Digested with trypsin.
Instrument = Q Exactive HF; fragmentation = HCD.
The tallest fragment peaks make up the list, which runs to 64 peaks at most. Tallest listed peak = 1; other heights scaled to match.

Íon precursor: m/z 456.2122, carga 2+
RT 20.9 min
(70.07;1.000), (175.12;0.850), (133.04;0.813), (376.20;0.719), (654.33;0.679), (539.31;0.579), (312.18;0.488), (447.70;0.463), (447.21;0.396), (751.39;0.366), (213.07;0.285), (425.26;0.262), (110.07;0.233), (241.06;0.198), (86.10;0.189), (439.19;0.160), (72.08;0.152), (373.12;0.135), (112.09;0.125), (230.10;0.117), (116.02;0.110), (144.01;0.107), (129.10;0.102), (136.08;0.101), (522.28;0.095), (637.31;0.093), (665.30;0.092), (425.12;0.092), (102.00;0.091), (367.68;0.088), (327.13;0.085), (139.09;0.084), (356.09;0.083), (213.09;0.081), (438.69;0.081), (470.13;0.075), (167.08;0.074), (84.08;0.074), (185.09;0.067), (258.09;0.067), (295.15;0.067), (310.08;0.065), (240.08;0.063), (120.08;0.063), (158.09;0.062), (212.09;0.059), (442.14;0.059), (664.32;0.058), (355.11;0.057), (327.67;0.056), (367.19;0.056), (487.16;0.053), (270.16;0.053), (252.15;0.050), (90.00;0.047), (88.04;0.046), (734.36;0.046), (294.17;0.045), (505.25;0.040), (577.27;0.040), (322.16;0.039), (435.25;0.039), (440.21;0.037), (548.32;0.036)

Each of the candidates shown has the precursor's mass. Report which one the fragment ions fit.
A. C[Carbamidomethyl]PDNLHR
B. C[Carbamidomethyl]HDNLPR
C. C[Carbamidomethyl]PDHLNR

C[Carbamidomethyl]PDNLHR, option A. b and y ions that find a matching peak: 12 for A, 3 for B and 9 for C.

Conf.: 99%
Explained peaks:
- 175.12: y1+
- 312.18: y2+
- 425.26: y3+
- 539.31: y4+
- 270.16: y4++
- 654.33: y5+
- 327.67: y5++
- 751.39: y6+
- 376.20: y6++
- 258.09: b2+
- 373.12: b3+
- 487.16: b4+
- 158.09: y1-NH3+
- 294.17: y2-H2O+
- 295.15: y2-NH3+
- 522.28: y4-NH3+
- 637.31: y5-NH3+
- 734.36: y6-NH3+
- 367.19: y6-H2O++
- 367.68: y6-NH3++
- 240.08: b2-H2O+
- 355.11: b3-H2O+
- 470.13: b4-NH3+
- 133.04: a1+
- 230.10: a2+
- 447.21: precursor-H2O++
- 447.70: precursor-NH3++
- 185.09: internal-PD-CO
- 213.09: internal-PD
- 327.13: internal-PDN
- 440.21: internal-PDNL
- 577.27: internal-PDNLH
- 70.07: imm P
- 86.10: imm L/I
- 88.04: imm D
- 110.07: imm H
- 112.09: imm R-NH3